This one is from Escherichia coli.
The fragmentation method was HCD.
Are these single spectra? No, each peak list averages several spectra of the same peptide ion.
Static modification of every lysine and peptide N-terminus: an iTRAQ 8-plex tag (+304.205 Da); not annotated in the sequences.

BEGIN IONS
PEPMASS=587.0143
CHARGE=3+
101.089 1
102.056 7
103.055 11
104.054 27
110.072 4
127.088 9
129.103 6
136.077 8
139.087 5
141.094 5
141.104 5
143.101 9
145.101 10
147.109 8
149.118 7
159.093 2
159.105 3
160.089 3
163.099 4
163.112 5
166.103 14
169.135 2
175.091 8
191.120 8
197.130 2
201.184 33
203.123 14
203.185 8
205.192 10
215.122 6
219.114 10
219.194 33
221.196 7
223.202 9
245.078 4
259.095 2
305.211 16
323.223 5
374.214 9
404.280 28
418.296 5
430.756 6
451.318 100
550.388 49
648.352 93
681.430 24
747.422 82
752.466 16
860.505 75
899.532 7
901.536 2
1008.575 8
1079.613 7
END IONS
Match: VEDVLFAMVK
Confidence: 0.99
Mods: only the fixed ones
Calculated monoisotopic mass: 1758.0211 Da
Organism: Escherichia coli
Order not fixed by the main ion series: E2-D3
Peak identities:
mz,ion
451.318,y1
648.352,b3
747.422,b4
860.505,b5
550.388,y2
404.280,b1
104.054,immonium M
681.430,y3
752.466,y4
305.211,cleaved tag
219.114,internal-FA
191.120,internal-FA-CO
899.532,y5
102.056,immonium E
245.078,internal-ED